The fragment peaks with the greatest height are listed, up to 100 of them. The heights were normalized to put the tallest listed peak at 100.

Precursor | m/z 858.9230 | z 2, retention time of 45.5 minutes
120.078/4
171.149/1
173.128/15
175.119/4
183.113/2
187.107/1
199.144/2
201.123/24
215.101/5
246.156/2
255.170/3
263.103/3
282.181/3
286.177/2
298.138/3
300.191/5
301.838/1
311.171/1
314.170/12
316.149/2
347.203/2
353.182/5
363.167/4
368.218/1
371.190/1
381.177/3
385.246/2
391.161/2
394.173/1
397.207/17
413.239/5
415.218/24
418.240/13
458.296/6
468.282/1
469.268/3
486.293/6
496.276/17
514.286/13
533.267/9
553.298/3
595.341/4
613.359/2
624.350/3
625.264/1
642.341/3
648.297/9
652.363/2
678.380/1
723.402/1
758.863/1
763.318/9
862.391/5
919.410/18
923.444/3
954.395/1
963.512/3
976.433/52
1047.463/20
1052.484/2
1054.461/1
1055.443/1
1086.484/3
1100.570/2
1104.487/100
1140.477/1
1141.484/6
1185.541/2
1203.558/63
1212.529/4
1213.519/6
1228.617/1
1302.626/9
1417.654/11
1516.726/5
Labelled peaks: 1104.487: y12 | 1203.558: y13 | 976.433: y10 | 201.123: b2 | 415.218: b4 | 1047.463: y11 | 919.410: y9 | 397.207: b4-H2O | 496.276: b5-H2O | 173.128: a2 | 514.286: b5 | 418.240: y4 | 314.170: int. VVD | 1417.654: y15 | 533.267: y5 | 1302.626: y14 | 648.297: y6 | 763.318: y7 | 486.293: a5 | 215.101: int. VD | 1516.726: y16 | 862.391: y8 | 413.239: int. VVDV | 300.191: b3 | 175.119: y1 | 595.341: b6-H2O | 1086.484: y12-H2O | 282.181: b3-H2O | 613.359: b6 | 347.203: y3 | 652.363: b7-H2O | 246.156: y2 | 183.113: b2-H2O | 199.144: int. VV | 1185.541: y13-H2O | 187.107: int. VD-CO | 171.149: int. VV-CO | 371.190: int. DVVG | 723.402: b8-H2O | 758.863: y16++
Possible identities:
1. TVVDVVGAGGVDDDATAR, probability 99%
Monoisotopic mass: 1715.8326 Da | Mass error: -0.7 ppm | Share of listed intensity explained: 85% | Bond coverage: 16 of 17 | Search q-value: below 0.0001 | Source protein: Uncharacterized protein (SMACR_03909, A0A8S9A0J9) | Protein positions: 269-286 | Stretches of unproven order: T1-V2

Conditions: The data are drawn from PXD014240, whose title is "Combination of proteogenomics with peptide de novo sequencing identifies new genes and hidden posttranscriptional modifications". The sample derives from Sordaria macrospora. The sample: strain: R19027 (wild type); genotype: wild type; genome: PRJNA391581; material: mycelium; time: 7 days; medium: BMM liquid medium; method: trypsin digestion, pH 8. The protease here was trypsin.